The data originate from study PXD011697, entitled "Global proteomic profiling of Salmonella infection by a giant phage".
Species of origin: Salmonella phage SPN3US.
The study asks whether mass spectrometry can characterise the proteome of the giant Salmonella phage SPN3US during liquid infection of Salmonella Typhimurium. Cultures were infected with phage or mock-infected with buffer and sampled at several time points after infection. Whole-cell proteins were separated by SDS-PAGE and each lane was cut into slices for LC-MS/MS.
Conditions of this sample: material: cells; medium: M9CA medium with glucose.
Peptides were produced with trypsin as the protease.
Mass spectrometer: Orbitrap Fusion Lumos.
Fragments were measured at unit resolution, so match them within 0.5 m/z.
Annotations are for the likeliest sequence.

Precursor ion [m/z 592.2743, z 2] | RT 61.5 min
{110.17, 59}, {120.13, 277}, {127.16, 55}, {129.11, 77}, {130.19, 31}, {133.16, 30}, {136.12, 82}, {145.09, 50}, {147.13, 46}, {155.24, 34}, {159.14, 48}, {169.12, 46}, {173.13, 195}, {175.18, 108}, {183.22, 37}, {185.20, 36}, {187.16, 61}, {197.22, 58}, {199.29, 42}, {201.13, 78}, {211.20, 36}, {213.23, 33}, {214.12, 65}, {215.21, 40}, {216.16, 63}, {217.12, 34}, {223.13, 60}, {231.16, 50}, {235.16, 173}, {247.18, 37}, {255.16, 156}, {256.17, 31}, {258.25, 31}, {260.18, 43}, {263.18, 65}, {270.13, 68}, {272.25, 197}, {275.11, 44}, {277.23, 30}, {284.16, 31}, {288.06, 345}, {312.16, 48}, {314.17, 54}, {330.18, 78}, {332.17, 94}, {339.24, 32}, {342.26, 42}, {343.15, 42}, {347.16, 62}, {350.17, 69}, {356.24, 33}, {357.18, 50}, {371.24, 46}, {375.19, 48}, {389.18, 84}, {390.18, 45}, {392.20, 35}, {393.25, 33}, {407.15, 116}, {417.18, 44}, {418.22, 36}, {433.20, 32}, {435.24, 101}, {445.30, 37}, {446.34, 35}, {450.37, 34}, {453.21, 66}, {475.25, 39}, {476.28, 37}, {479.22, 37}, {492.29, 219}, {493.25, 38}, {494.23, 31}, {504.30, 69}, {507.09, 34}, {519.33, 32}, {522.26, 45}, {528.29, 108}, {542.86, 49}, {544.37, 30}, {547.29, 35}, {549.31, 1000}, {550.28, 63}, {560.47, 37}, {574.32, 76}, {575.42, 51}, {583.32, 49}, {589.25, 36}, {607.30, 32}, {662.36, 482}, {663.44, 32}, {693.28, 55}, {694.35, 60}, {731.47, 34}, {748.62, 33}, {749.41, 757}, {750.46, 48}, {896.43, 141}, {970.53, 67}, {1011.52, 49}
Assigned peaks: {"y1": 175.18, "y2": 272.25, "y4": 492.29, "y5": 549.31, "y6": 662.36, "y6++": 332.17, "y7": 749.41, "y8": 896.43, "y9": 1011.52, "b2": 173.13, "b3": 288.06, "b5": 522.26, "y2-NH3": 255.16, "y4-NH3": 475.25, "b3-H2O": 270.13, "a2": 145.09, "a3": 260.18, "a4": 407.15, "y3 or b4": 435.24, "F immonium": 120.13, "Y immonium": 136.12, "y4 iso1": 493.25, "y5 iso1": 550.28, "y6 iso1": 663.44, "y7 iso1": 750.46}
Best hit: GDDFSLGGYPR
Probability correct: 0.99
PTMs: none
Molecular formula: C52H74N14O18
Monoisotopic mass: 1182.5306 Da
Precursor error: +3.0 ppm
Matched intensity: 57%
Bond coverage: 8 of 10
Neutral mass: 1182.534 Da
Order not fixed by the main ion series: G1-D2, G8-Y9